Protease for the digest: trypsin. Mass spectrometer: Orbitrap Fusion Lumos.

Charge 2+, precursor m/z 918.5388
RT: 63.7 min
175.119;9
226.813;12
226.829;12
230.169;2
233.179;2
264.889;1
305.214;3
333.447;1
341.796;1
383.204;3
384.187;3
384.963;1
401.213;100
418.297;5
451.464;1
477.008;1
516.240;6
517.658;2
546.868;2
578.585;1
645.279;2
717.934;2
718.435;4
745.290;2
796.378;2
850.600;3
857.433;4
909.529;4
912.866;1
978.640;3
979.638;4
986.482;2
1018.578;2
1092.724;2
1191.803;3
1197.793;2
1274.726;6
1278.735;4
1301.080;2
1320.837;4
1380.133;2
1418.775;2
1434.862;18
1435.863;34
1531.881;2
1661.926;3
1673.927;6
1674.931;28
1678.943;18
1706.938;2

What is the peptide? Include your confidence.
(tmtpro)-IK(tmtpro)ELVEDPER, very strong

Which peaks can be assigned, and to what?
175.119 = y1 | 305.214 = intact tag | 383.204 = y3-H2O | 384.187 = y3-NH3 | 401.213 = y3 | 418.297 = b1 | 516.240 = y4 | 645.279 = y5 | 718.435 = b7++ | 850.600 = b2 | 857.433 = y7 | 909.529 = p-H2O++ | 979.638 = b3 | 986.482 = y8 | 1092.724 = b4 | 1191.803 = b5 | 1320.837 = b6 | 1418.775 = y9 | 1435.863 = b7

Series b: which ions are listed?
b1, b2, b3, b4, b5, b6 and b7.

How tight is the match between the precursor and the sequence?
That is an error of -1.0 ppm, since the calculated m/z is 918.5398.

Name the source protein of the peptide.
Dihydrolipoyllysine-residue succinyltransferase component of 2-oxoglutarate dehydrogenase complex (sucB, Q6MJP1), residues 405 to 414.